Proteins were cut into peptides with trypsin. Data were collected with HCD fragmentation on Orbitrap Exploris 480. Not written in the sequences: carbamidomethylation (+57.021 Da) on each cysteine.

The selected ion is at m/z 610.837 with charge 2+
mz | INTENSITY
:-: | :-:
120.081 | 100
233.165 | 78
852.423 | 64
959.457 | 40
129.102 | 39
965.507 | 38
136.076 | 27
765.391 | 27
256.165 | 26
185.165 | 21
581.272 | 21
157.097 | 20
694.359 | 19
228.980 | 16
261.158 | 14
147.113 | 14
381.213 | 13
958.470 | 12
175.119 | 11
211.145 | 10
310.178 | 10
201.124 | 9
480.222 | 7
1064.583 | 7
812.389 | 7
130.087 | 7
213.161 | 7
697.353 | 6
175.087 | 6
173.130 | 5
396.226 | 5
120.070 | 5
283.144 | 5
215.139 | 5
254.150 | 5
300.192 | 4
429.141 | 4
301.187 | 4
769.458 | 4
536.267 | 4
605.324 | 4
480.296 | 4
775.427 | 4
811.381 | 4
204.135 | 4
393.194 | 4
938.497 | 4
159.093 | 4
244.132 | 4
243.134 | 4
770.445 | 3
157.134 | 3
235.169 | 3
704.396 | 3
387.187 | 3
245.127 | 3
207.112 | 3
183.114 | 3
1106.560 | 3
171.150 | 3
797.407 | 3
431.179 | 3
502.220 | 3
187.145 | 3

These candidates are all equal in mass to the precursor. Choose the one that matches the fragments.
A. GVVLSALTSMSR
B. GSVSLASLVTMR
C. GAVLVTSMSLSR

A
Matched b and y ions: 11 for A, 2 for B and 1 for C.

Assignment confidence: almost certain
Ions assigned:
  129.102 a2+
  157.097 b2+
  175.119 y1+
  245.127 y2-NH3+
  256.165 b3+
  300.192 internal VLS
  393.194 y3+
  480.222 y4+
  581.272 y5+
  694.359 y6+
  765.391 y7+
  852.423 y8+
  965.507 y9+
  1064.583 y10+